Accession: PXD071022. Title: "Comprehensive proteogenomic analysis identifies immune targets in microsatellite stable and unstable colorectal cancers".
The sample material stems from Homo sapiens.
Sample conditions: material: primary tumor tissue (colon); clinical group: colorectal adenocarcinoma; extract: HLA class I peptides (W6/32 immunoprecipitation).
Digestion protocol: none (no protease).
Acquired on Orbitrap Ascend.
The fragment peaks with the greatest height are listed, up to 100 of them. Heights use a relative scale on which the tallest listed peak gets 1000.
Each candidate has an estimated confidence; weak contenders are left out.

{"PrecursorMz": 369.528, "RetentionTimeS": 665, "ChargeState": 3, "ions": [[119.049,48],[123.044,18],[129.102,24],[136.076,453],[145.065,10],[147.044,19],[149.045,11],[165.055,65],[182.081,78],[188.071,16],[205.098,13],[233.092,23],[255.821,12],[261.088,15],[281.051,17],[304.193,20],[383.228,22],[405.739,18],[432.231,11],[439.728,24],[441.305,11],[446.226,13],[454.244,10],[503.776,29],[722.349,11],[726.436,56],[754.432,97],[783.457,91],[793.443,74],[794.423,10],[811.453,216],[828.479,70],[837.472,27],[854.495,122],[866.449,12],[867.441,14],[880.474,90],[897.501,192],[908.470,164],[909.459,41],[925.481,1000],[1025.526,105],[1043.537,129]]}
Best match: RKRPSEGNY (almost certain, 99%)
Mods: none | Cleavages seen: 4 of 8 | Protein's organism: Homo sapiens | Order not fixed by the main ion series: R1-R3, P4-E6
Assignments: 182.08 -> y1, 441.31 -> b3, 754.43 -> b6, 811.45 -> b7, 304.19 -> b5-H2O++, 793.44 -> b7-H2O, 794.42 -> b7-NH3, 908.47 -> b8-NH3, 454.24 -> b8-H2O++, 726.44 -> a6, 783.46 -> a7, 136.08 -> Y immonium